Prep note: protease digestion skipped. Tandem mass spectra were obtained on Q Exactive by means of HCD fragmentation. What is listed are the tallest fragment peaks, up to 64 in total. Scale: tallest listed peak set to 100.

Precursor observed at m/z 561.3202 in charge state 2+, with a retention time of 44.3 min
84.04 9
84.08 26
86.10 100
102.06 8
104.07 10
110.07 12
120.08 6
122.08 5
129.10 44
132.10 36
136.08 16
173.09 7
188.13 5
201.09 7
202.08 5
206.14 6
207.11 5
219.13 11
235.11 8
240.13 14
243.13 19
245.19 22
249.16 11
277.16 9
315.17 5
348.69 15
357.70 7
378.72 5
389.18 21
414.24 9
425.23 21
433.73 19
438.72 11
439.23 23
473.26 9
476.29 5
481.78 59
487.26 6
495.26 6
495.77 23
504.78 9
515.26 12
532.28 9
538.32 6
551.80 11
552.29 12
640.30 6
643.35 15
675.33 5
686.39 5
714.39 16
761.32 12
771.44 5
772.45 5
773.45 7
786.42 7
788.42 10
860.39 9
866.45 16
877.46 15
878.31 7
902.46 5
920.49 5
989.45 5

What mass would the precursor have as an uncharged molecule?
A neutral mass of 1120.626 Da follows from (m/z − 1.00728) × 2.

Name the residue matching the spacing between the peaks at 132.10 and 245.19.
Measured gap 113.09 versus residue mass 113.08: a match to leucine or isoleucine (L/I).

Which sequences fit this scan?
RETQKAYLL (95%)

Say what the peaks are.
imm. L/I	86.10
y1+	132.10
imm. K-NH3	84.08
b7++	439.23
b8++	495.77
y2+	245.19
imm. Y	136.08
b6+	714.39
b5+	643.35
b7+	877.46
b6-H2O++	348.69
b4+	515.26
imm. E-H2O	84.04
imm. E	102.06
b6++	357.70
b8-NH3++	487.26
int(KAYL)	476.29
a6+	686.39

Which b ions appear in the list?
b4, b5, b6, b7 and b8.

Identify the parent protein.
Sodium-dependent lysophosphatidylcholine symporter 1 (MFSD2A, Q8NA29), residues 249 to 257.

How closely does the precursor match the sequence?
The theoretical m/z is 561.3193, which gives an error of +1.6 ppm.